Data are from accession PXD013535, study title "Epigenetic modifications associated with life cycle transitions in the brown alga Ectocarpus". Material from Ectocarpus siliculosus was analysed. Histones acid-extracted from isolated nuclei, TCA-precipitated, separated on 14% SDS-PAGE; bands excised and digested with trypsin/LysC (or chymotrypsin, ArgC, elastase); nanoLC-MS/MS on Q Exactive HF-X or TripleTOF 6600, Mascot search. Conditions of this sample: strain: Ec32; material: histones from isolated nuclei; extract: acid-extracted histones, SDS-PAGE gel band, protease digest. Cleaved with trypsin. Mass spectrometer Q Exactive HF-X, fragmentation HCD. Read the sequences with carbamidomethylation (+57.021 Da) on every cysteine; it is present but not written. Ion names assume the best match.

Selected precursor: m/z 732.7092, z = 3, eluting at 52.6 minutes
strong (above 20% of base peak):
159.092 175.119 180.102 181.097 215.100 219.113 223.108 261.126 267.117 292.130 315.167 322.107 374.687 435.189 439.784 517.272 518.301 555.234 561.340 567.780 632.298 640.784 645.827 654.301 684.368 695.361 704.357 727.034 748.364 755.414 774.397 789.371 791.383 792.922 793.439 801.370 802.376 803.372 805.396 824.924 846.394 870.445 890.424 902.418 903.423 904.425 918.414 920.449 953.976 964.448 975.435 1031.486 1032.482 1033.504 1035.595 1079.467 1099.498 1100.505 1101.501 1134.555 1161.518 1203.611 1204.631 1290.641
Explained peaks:
- y1 +R, 175.119
- y5, 517.272
- y6 +D, 632.298
- y8 +DV, 846.394
- y9 +E, 975.435
- y10 +W, 1161.518
- b9, 1035.595
- b9++, 518.301
- b17++, 953.976
- b13-NH3++, 774.397
- p-NH3+++, 727.034
- immonium W, 159.092
Leading candidate: KQRPVPSIEWEDVDGAVDR (prob. 90%)
Modifications: none; Formula: C95H150N28O32; Calculated mass: 2195.0971 Da; Intensity explained: 24%; Cleavages seen: 7 of 18; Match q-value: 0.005; Taxon: Ectocarpus siliculosus; Precursor neutral mass: 2195.106 Da; Order taken from the database: K1-E9, D12-V13, G15-V17
Further peaks fit a co-eluting peptide: YSQGNVSAVGVTYDGHTALTR/3 at m/z 732.69, with y7 755.414, y8 870.445, y9 1033.504, y10 1134.555, y12 1290.641